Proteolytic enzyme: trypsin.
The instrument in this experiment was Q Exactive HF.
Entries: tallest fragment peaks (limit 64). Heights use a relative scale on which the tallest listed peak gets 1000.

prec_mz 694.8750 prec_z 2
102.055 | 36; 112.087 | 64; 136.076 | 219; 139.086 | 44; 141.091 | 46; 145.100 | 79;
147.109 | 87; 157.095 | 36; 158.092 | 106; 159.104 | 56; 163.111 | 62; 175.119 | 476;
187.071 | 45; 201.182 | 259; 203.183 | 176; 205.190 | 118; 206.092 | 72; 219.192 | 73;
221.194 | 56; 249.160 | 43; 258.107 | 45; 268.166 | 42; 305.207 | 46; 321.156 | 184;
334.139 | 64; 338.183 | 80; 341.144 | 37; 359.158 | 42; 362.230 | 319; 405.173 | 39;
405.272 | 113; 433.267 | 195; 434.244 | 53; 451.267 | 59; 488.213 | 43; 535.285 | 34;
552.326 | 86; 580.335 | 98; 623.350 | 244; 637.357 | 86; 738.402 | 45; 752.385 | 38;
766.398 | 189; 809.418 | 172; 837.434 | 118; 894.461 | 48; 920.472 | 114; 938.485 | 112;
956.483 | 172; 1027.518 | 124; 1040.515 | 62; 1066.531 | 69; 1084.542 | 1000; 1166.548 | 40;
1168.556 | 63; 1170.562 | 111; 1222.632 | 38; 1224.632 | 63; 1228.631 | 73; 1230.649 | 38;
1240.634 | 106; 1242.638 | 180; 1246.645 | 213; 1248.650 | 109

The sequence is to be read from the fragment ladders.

At charge 2+, a precursor m/z of 694.8750 gives a neutral mass of 1387.735 Da.

y ladder from the C-terminus, baseline water + proton = 19.018:
y1 175.119: +156.101 = R
y2 338.183: +163.064 = Y
y3 451.267: +113.084 = L/I
y5 623.350: +172.083 = possibly A + T (order not shown)
y6 752.385: +129.035 = E
y7 809.418: +57.033 = G
y8 956.483: +147.065 = F
y9 1027.518: +71.035 = A
Between the last y ion and the whole peptide (MH+): 361.22 = G with the terminal +304.21

b ladder, read from the N-terminal end, beginning with a proton (1.007):
b1 362.230: +361.223 = G with the terminal +304.21
b2 433.267: +71.037 = A
b3 580.335: +147.068 = F
b4 637.357: +57.022 = G
b5 766.398: +129.041 = E
b6 837.434: +71.036 = A
b7 938.485: +101.051 = T
Interval from the last b ion to the full peptide (MH+ less H2O): 432.25 = a stretch of undetermined residues

Answer: the peptide is (itraq8)-GAFGEATLYR, with calculated mass 1387.740 Da. The ladders do not distinguish L from I.

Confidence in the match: 99%
Annotated peaks: 102.055 -> immonium E; 112.087 -> immonium R-NH3; 136.076 -> immonium Y; 158.092 -> y1-NH3; 175.119 -> y1; 187.071 -> int GE; 258.107 -> int GEA; 321.156 -> y2-NH3; 334.139 -> int FGE; 338.183 -> y2; 362.230 -> b1; 405.173 -> int AFGE; 405.272 -> a2; 433.267 -> b2; 434.244 -> y3-NH3; 451.267 -> y3; 535.285 -> y4-NH3; 580.335 -> b3; 623.350 -> y5; 637.357 -> b4; 738.402 -> a5; 752.385 -> y6; 766.398 -> b5; 809.418 -> y7; 837.434 -> b6; 920.472 -> b7-H2O; 938.485 -> b7; 956.483 -> y8; 1027.518 -> y9